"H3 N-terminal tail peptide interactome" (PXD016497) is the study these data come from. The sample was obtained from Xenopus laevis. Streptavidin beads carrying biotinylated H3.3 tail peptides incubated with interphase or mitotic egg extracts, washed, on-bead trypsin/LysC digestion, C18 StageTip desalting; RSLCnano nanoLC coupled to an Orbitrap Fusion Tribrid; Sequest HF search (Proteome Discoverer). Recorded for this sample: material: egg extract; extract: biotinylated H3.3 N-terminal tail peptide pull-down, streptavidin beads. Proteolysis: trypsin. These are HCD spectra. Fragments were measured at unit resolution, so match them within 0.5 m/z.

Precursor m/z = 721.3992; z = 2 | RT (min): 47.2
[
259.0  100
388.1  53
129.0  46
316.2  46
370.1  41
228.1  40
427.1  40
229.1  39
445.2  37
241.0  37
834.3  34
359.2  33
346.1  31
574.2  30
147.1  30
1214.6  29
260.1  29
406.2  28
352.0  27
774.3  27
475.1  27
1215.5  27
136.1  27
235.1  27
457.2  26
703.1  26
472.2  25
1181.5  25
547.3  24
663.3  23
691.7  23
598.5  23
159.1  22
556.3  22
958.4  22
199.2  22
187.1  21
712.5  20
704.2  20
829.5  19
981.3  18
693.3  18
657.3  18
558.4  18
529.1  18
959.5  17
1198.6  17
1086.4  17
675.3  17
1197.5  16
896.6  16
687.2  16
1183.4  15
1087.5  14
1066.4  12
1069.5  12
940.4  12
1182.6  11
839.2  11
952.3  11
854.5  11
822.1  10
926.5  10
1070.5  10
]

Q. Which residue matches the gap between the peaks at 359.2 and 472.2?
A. The two peaks differ by 113.0; this matches leucine or isoleucine (L/I), residue mass 113.1.

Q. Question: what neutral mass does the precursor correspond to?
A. Result 1440.784 Da; calc: (m/z − 1.00728) × 2.

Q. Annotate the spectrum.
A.
- 147.1: y1
- 359.2: y3
- 472.2: y4
- 829.5: y7
- 958.4: y8
- 1086.4: y9
- 1214.6: y10
- 228.1: b2
- 129.0: y1-H2O
- 1069.5: y9-NH3
- 1066.4: b9-NH3
- 712.5: parent-H2O++
- 1070.5: y9-NH3 iso1
- 1087.5: y9 iso1
- 1215.5: y10 iso1

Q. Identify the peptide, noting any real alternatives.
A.
1) VQQQEDEIIVLK - very strong

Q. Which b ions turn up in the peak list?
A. b2.

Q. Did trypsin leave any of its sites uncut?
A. None were missed.

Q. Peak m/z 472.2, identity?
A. The peak at m/z 472.2 is assigned to y4, which represents the last 4 residues (IVLK), charge 1+.